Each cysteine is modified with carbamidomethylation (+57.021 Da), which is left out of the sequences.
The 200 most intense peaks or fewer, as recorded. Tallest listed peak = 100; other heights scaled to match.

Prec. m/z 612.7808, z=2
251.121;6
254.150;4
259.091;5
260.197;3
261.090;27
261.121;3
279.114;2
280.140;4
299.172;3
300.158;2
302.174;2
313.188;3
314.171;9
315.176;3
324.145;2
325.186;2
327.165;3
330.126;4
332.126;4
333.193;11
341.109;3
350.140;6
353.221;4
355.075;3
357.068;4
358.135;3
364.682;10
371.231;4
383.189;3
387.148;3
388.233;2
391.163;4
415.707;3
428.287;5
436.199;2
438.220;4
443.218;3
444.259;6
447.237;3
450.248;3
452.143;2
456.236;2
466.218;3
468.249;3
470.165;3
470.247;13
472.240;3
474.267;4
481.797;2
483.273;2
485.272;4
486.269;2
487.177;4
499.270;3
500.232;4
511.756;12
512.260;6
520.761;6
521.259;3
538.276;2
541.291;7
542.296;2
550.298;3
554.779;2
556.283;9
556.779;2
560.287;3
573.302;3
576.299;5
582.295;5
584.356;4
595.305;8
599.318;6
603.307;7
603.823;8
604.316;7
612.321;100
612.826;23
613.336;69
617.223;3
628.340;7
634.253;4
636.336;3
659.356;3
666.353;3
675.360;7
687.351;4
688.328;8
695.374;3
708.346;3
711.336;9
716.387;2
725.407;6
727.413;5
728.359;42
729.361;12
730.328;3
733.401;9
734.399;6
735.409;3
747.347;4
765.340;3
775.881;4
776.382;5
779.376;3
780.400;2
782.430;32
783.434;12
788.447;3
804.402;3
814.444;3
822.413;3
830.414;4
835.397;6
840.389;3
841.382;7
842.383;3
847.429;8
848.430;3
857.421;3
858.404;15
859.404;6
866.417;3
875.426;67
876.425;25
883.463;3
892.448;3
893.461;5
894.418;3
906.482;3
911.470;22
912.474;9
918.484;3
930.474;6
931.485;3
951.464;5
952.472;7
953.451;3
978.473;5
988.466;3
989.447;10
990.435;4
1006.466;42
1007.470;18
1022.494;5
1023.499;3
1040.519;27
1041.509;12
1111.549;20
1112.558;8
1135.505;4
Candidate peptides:
  KLENNEFMEA [0.99]
Formula: C52H81N13O19S
Precursor error: -1.8 ppm
Matched intensity: 29%
Backbone bonds with an ion: 7 of 9
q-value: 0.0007
Neutral mass: 1223.547 Da
Specificity: one end was not made by the enzyme
Residues the ladder does not order: K1-E3
Matched peaks:
875.426 → b7
1006.466 → b8
728.359 → b6
876.425 → b7 isotope
1007.470 → b8 isotope
858.404 → b7-NH3
729.361 → b6 isotope
364.682 → b6++
989.447 → b8-NH3
711.336 → b6-NH3
847.429 → a7
599.318 → b5
859.404 → b7-NH3 isotope
350.140 → y3
978.473 → a8
582.295 → b5-NH3
438.220 → b7++
371.231 → b3
391.163 → int(NEF)
1135.505 → b9
487.177 → int(ENNE)
332.126 → y3-H2O
353.221 → b3-H2O
485.272 → b4
988.466 → b8-H2O
358.135 → int(ENN)
857.421 → b7-H2O
848.430 → a7 isotope
468.249 → b4-NH3
300.158 → b5++

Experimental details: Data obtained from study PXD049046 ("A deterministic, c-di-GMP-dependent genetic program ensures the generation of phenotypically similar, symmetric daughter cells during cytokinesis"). Species: Myxococcus xanthus. The study asks how the diguanylate cyclase DmxA is recruited to the cell division site in Myxococcus xanthus and how its cytokinesis-timed c-di-GMP burst yields phenotypically similar daughter cells. Proximity labelling with miniTurbo-tagged baits (DmxA, FtsK) versus an sfGFP-miniTurbo control was used in cephalexin-treated cells to find divisome partners. The sample: material: cells; treatment: biotin 100 µM and cephalexin 35 µg/ml; time: 4 h; medium: 1% CTT liquid medium; extract: streptavidin enrichment of biotinylated proteins, on-bead tryptic digest. The peptides come from proteins digested with trypsin. The fragmentation method was HCD, and the measurements were made on Orbitrap Exploris 480.